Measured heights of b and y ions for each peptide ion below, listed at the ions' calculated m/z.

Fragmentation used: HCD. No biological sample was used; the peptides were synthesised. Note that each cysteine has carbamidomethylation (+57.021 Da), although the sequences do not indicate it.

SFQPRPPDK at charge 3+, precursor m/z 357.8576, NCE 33
147.1128 649 y1
235.1077 158 b2
262.1397 123 y2
355.2032 433 y6++
357.1901 144 b6++
359.1925 212 y3
456.2453 548 y4
612.3464 189 y5
709.3992 999 y6
837.4577 30 y7

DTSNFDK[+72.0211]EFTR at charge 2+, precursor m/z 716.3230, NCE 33
175.1190 999 y1
217.0819 390 b2
276.1666 163 y2
423.2350 156 y3
552.2776 203 y4
752.3937 298 y5
867.4207 530 y6
1014.4891 406 y7
1128.5320 269 y8
1215.5641 240 y9

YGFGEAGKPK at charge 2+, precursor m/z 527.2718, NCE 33
147.1128 104 y1
221.0921 451 b2
244.1656 475 y2
343.6952 46 y7++
368.1605 49 b3
372.2605 50 y3
417.2294 236 y8++
425.1819 24 b4
429.2820 188 y4
445.7402 145 y9++
500.3191 402 y5
554.2245 21 b5
625.2617 16 b6
629.3617 204 y6
682.2831 8 b7
686.3832 999 y7
810.3781 33 b8
833.4516 351 y8
890.4730 658 y9
907.4308 15 b9

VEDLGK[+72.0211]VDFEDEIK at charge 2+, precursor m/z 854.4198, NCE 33
147.1128 276 y1
229.1183 464 b2
260.1969 141 y2
344.1452 999 b3
389.2395 97 y3
504.2664 212 y4
514.2507 60 b5
633.3090 140 y5
714.3668 61 b6
780.3774 359 y6
781.3671 111 b13++
895.4044 655 y7
994.4728 807 y8
1194.5889 313 y9
1251.6104 916 y10
1364.6943 176 y11
1479.7213 259 y12
1608.7639 33 y13

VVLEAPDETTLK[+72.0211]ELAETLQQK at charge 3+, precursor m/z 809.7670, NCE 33
147.1128 136 y1
199.1441 775 b2
275.1714 283 y2
312.2282 210 b3
403.2299 264 y3
441.2708 189 b4
512.3079 210 b5
516.3140 331 y4
617.3617 515 y5
746.4043 629 y6
749.3878 29 b13++
817.4414 999 y7
853.4302 89 b8
930.5255 644 y8
954.4778 68 b9
958.4966 61 y16++
1055.5255 85 b10
1059.5681 702 y9
1168.6096 135 b11
1259.6842 386 y10
1368.7257 39 b12
1372.7682 134 y11
1473.8159 71 y12
1497.7683 54 b13
1574.8635 34 y13

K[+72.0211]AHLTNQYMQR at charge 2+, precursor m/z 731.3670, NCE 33
175.1190 179 y1
272.1605 100 b2
303.1775 61 y2
409.2194 550 b3
434.2180 91 y3
522.3035 102 b4
595.7904 403 y9++
597.2814 95 y4
623.3511 53 b5
631.3090 91 y10++
725.3399 84 y5
839.3829 259 y6
865.4526 42 b7
940.4305 999 y7
1028.5160 34 b8
1053.5146 703 y8
1159.5564 27 b9
1190.5735 246 y9
1261.6106 53 y10

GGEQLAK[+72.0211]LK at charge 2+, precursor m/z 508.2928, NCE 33
115.0502 268 b2
147.1128 511 y1
244.0928 556 b3
260.1969 373 y2
266.1787 27 y4++
372.1514 90 b4
460.3130 455 y3
485.2354 49 b5
531.3501 999 y4
556.2725 70 b6
644.4341 695 y5
772.4927 284 y6
901.5353 41 y7